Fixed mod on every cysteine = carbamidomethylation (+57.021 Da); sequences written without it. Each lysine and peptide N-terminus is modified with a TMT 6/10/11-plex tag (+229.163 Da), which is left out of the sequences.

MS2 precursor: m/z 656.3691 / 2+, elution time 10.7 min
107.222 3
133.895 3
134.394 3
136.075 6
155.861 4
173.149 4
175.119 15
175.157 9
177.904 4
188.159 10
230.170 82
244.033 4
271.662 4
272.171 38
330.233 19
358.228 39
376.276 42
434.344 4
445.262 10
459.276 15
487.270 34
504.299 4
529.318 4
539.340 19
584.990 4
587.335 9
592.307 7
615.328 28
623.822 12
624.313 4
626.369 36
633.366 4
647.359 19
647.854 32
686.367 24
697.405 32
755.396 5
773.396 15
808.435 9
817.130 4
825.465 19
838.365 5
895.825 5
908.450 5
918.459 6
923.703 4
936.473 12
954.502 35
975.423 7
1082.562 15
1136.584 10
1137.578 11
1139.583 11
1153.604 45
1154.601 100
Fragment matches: 136.075 is Y immonium, 230.170 is tag ion, 330.233 is a1+, 358.228 is b1+, 376.276 is y1+, 459.276 is a2+, 487.270 is b2+, 539.340 is y2+, 587.335 is a3+, 615.328 is b3+, 626.369 is y3+, 647.359 is p-H2O++, 647.854 is p-NH3++, 686.367 is b4+, 697.405 is y4+, 755.396 is b5-H2O+, 773.396 is b5+, 808.435 is y5-NH3+, 825.465 is y5+, 918.459 is b6-H2O+, 954.502 is y6+
Peptide call: QEQASYK, 99%
Mods: only the fixed ones | Chemical formula: C52[13C]8H96N12[15N]2O18 | Bonds covered: 6 of 6 | Protein: Structural maintenance of chromosomes protein 2 (SMC2, Q90988) | Observed mass: 1310.724 Da | Order not fixed by the main ion series: none

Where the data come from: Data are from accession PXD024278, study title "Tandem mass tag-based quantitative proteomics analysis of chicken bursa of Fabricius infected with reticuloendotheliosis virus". The biological material was derived from Gallus gallus. Digestion of the proteins employed trypsin. Instrument: Q Exactive Plus; fragmentation: HCD.